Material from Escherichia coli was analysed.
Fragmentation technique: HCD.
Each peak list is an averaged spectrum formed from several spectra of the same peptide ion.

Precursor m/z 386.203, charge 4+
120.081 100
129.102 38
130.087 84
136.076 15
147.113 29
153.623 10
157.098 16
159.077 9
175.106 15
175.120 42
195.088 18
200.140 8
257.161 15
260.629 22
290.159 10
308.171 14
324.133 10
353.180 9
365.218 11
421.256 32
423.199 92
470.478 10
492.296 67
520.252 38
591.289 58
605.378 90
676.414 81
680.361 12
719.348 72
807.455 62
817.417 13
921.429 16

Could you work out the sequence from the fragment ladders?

Neutral precursor mass: 1540.783 Da, from m/z 386.203 at charge 4+.

y ions read from the C-terminal end; the starting point is water plus a proton (19.018):
y1 175.120: +156.102 = R
y3 421.256: +246.136 = a gap (could be F + V, in either order)
y4 492.296: +71.040 = A
y5 605.378: +113.082 = L/I
y6 676.414: +71.036 = A
Delta (MH+ - last y): 865.38 = a gap that this step does not resolve

Starting from a proton (1.007), the b series reads from the N-terminus:
b2 195.088: +194.081 = a gap (could be G + H, in either order)
b3 308.171: +113.083 = L/I
b4 423.199: +115.028 = D
b5 520.252: +97.053 = P
b6 591.289: +71.037 = A
b7 719.348: +128.059 = Q

b 719.348 plus y 676.414 differs from the neutral mass plus two protons by 147.04 = M(+15.99)

Sequence with mass gaps: [gap 194.081]LDPAQM[+15.9949]ALA[gap 246.136]R. L stands for leucine or isoleucine, which have the same mass.

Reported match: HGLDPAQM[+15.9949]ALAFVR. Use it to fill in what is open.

194.081: HG, 194.080 by calculation
246.136: FV, 246.137 by calculation
Calculated mass 1540.782 Da; observed 1540.783 Da.

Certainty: near certain
Annotated peaks:
ion	m/z
y1	175.120
y3	421.256
y4	492.296
y5	605.378
y6	676.414
b2	195.088
b3	308.171
b4	423.199
b5	520.252
b5++	260.629
b6	591.289
b7	719.348
y2-NH3	257.161
b3-H2O	290.159
imm. F	120.081